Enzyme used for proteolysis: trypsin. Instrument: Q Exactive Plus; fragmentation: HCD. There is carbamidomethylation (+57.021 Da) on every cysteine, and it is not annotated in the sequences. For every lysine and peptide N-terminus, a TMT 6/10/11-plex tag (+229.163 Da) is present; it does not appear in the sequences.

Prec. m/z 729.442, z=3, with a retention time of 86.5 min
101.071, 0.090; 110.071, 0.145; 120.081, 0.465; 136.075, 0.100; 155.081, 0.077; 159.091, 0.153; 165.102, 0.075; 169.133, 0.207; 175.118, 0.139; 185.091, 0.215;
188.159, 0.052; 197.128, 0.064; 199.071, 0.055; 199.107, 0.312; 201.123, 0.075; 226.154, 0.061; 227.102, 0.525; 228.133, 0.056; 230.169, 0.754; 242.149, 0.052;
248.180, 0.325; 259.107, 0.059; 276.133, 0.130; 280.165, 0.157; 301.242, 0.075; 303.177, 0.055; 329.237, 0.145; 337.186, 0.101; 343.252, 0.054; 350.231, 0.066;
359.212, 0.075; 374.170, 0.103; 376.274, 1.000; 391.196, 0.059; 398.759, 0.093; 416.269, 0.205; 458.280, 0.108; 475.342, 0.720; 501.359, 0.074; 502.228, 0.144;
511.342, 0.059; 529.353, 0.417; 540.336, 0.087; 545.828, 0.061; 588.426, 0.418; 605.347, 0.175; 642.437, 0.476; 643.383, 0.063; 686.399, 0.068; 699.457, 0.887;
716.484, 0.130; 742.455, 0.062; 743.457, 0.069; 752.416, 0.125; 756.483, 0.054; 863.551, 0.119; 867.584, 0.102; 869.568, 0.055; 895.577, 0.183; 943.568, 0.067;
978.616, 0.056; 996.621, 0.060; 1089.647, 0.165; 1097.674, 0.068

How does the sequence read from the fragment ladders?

Converting the precursor at m/z 729.442 (3+) to neutral mass gives 2185.304 Da.

y series, C-terminal residue first, counted from water plus a proton (19.018):
y1 376.274: +357.256 = K(+229.16)
y2 475.342: +99.068 = V
y3 588.426: +113.084 = L/I
y4 716.484: +128.058 = Q
y5 863.551: +147.067 = F
y7 1089.647: +226.096 = perhaps E + P (order unknown)
Intact peptide (MH+) less the final y ion: 1096.66 = a stretch of undetermined residues

Reading from the N-terminal end, the b series starts at a proton (1.007):
b1 329.237: +328.230 = V with the terminal +229.16
b2 416.269: +87.032 = S
b3 529.353: +113.084 = L/I
b4 642.437: +113.084 = L/I
b5 699.457: +57.020 = G
b7 895.577: +196.120 = perhaps P + V (order unknown)
b8 996.621: +101.044 = T
b9 1097.674: +101.053 = T

Sequence with mass gaps: VSLLG[196.120 Da]TT[226.096 Da]FQLVK. Mass does not tell L from I, so L stands for either.

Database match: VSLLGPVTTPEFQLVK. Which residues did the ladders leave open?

196.120 Da is PV, whose residues add up to 196.121.
226.096 Da is PE, whose residues add up to 226.095.
The whole peptide comes to 2185.313 Da, against 2185.304 measured.

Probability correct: 99%
Fragment ions: 101.071 immonium Q, 120.081 immonium F, 155.081 internal GP, 169.133 internal PV-CO, 197.128 internal PV, 199.107 internal TP, 201.123 internal SL, 227.102 internal PE, 230.169 whole tag, 242.149 internal QL, 276.133 internal FQ, 301.242 a1, 329.237 b1, 350.231 y4-NH3(2+), 374.170 internal PEF, 376.274 y1, 416.269 b2, 475.342 y2, 501.359 a3, 502.228 internal PEFQ, 511.342 b3-H2O, 529.353 b3, 588.426 y3, 642.437 b4, 699.457 b5, 716.484 y4, 863.551 y5, 867.584 a7, 895.577 b7, 978.616 b8-H2O, 996.621 b8, 1089.647 y7, 1097.674 b9